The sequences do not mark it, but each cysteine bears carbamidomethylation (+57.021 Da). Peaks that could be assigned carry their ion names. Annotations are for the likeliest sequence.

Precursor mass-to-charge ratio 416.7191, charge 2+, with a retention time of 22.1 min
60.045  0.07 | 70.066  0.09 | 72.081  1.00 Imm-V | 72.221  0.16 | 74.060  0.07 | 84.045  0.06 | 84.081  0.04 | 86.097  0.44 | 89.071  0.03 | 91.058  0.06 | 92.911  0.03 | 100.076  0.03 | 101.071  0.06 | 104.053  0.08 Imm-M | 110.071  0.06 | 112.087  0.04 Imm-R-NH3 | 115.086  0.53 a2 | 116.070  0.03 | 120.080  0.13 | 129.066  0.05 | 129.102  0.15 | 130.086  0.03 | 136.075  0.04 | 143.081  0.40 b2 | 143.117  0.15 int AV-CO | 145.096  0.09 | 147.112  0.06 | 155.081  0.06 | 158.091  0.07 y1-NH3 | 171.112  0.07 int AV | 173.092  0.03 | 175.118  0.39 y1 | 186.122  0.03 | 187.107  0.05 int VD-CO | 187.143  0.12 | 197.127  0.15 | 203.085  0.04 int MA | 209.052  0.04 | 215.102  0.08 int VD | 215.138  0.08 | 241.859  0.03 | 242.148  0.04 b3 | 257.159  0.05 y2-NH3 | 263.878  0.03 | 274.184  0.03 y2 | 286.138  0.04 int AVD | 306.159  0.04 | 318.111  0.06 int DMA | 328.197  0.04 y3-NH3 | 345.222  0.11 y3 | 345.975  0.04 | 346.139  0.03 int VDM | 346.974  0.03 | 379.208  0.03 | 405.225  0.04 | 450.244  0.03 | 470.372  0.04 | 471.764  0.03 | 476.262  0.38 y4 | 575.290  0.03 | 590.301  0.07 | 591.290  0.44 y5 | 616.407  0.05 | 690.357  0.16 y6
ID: AAVDMAVR
Probability correct: 0.99
Also possible: none
Modified residues: none
Elemental formula: C34H61N11O11S
Monoisotopic mass: 831.4273 Da
Error: -4.4 ppm
Intensity explained: 61%
Bonds covered: 6 of 7
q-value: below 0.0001
Protein match: Aspartyl/glutamyl-tRNA(Asn/Gln) amidotransferase subunit B (gatB, A0A0K2GFU3)
Location: 54-61
Organism: Nitrospira moscoviensis
Measured neutral mass: 831.424 Da
Residues whose order the peaks leave open: none

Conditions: The origin of the sample is Nitrospira moscoviensis. Experimental condition: run type: fraction series; strain: M-1; genome: NZ_CP011801.1; material: cells; medium: NOB mineral salts medium with nitrite; setting: membrane bioreactor, steady state; extract: soluble protein fraction, high pH reversed-phase fractionated; fraction: high pH fraction 8. The digesting enzyme was trypsin. MS instrument: Q Exactive.